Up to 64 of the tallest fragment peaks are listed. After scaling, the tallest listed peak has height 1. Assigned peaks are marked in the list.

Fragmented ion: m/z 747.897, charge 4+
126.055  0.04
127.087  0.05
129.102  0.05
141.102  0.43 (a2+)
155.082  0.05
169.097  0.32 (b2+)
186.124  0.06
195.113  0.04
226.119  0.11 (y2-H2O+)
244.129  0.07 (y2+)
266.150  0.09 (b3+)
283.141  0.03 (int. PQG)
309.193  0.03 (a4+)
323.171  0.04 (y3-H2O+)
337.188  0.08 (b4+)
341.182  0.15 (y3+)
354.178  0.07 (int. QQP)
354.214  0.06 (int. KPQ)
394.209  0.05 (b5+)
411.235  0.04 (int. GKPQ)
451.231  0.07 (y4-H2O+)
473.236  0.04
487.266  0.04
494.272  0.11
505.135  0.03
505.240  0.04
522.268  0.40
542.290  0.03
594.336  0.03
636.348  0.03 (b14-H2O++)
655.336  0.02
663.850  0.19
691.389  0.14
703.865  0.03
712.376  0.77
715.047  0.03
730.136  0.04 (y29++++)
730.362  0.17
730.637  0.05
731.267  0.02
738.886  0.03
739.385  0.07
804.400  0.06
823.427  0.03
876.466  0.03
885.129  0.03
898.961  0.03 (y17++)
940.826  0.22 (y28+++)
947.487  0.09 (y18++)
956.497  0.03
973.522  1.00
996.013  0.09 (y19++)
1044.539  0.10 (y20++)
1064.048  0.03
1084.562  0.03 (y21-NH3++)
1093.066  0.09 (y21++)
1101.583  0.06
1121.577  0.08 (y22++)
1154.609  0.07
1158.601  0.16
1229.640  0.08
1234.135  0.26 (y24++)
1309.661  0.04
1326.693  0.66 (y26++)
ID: APPAGKPQGPPPPPQGGRPPRPAQ(deam)GQQPPQ
Probability: 30%
Close rivals: APPAGKPQGPPPPPQGGRPPRPAQGQ(deam)QPPQ 30%; APPAGKPQGPPPPPQ(deam)GGRPPRPAQGQQPPQ 20%; APPAGKPQGPPPPPQGGRPPRPAQGQQ(deam)PPQ 5%
Protein match: Basic salivary proline-rich protein 4 (PRB4, P10163)

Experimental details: Source species: Homo sapiens. Sample conditions: material: stimulated saliva; extract: LysC and trypsin digest; method: nano-LC C18 reversed phase, Q Exactive HF, top12 DDA HCD. The experiment used HCD for fragmentation.